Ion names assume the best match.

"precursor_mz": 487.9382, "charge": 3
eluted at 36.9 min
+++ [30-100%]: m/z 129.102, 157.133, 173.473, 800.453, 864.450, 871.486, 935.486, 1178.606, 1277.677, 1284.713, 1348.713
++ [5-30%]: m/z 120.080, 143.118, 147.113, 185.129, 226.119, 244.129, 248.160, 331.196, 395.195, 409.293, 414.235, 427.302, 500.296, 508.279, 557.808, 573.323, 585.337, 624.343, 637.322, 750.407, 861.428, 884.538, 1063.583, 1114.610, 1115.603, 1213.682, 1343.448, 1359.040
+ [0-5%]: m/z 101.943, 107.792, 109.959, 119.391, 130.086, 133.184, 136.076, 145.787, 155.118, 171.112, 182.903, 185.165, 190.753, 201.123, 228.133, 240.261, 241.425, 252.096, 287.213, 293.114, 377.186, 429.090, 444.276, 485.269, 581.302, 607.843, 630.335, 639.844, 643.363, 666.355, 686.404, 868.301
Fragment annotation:
| m/z | ion |
|---|---|
| 147.113 | y1 +K |
| 248.160 | y2 +T |
| 395.195 | y3 +M(+15.99) |
| 508.279 | y4 +I |
| 637.322 | y5 +E |
| 750.407 | y6 +L |
| 864.450 | y7 +N |
| 935.486 | y8 +A |
| 1063.583 | y9 +K |
| 1178.606 | y10 +D |
| 1277.677 | y11 +V |
| 1348.713 | y12 +A |
| 185.129 | b2 +IA |
| 129.102 | y1-H2O |
| 130.086 | y1-NH3 |
| 331.196 | y3-CH4SO |
| 377.186 | y3-H2O |
| 573.323 | y5-CH4SO |
| 686.404 | y6-CH4SO |
| 800.453 | y7-CH4SO |
| 871.486 | y8-CH4SO |
| 1114.610 | y10-CH4SO |
| 1213.682 | y11-CH4SO |
| 630.335 | y11-H2O^2+ |
| 1284.713 | y12-CH4SO |
| 157.133 | a2 |
| 143.118 | AV-CO internal |
| 171.112 | AV internal |
| 228.133 | NL internal |
| 244.129 | DK internal |
| 414.235 | AVDK internal |
First choice: IAVDKANLEIM(+15.99)TK
Certainty: 0.99
Alternative assignments: nothing close
Modified residues: oxidation on M11; Chemical formula: C63H112N16O21S; Monoisotopic mass: 1460.7909 Da; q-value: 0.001; Source protein: HLA class II histocompatibility antigen, DR alpha chain (HLA-DRA, P01903); Protein positions: 88-100; Measured neutral mass: 1460.793 Da

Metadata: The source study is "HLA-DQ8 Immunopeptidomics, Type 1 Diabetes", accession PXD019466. The sample was taken from Homo sapiens. Recorded for this sample: material: B lymphoblastoid cells (EBV-transformed), HLA-DQ8 immunopurified peptides; extract: anti-HLA-DQ immunoaffinity, acid elution. The spectra come from peptides that were not subjected to protease digestion. Recorded on Orbitrap Fusion.